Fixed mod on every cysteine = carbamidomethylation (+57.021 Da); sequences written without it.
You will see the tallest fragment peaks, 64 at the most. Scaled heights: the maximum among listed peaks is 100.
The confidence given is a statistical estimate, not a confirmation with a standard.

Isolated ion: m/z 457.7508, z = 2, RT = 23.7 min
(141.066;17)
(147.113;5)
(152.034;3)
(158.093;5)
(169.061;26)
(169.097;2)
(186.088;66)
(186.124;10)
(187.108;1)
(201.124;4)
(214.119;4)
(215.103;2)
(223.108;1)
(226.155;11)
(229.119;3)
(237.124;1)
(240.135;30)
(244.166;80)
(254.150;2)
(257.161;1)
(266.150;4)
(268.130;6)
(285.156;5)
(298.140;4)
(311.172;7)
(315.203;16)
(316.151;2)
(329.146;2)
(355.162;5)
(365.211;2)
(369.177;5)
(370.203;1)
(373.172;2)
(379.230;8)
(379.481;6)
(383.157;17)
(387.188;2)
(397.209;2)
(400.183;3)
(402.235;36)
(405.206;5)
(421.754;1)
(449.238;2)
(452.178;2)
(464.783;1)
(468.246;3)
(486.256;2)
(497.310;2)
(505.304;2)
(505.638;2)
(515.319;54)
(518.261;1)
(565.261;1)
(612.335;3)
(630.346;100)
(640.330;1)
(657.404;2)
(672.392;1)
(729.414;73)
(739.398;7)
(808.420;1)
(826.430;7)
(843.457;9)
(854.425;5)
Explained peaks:
- y1 +K, 147.113
- y2 +P, 244.166
- y3 +A, 315.203
- y4 +S, 402.235
- y5 +I, 515.319
- y6 +D, 630.346
- y7 +V, 729.414
- y7^2, 365.211
- y8 +N, 843.457
- b2 +AN, 186.088
- b3 +V, 285.156
- b4 +D, 400.183
- y2-H2O, 226.155
- y5-H2O, 497.310
- y6-H2O, 612.335
- y8-NH3, 826.430
- b2-NH3, 169.061
- b3-NH3, 268.130
- b4-NH3, 383.157
- a2, 158.093
- a3, 257.161
- precursor-NH3^2, 449.238
- internal AP, 169.097
- internal NV-CO, 186.124
- internal VD-CO, 187.108
- internal IS, 201.124
- internal NV, 214.119
- internal VD, 215.103
- internal DI, 229.119
- internal DIS-H2O, 298.140
- internal DIS, 316.151
- internal NVD, 329.146
- internal DISA, 387.188
Top hit: ANVDISAPK
ID confidence: 99%
Also possible: none in contention
Formula: C39H67N11O14
Theoretical neutral mass: 913.4869 Da
Error: +0.2 ppm
Intensity explained: 81%
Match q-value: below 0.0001
Protein's organism: Homo sapiens
Order not fixed by the main ion series: none

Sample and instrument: The study covers Homo sapiens and Mus musculus. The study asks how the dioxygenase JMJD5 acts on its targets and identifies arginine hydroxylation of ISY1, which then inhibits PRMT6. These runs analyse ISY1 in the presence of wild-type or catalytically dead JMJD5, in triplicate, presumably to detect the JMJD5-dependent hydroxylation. Sample details: genotype: JMJD5 catalytically dead mutant. Digestion of the proteins employed trypsin. Measured on Orbitrap Fusion Lumos (HCD).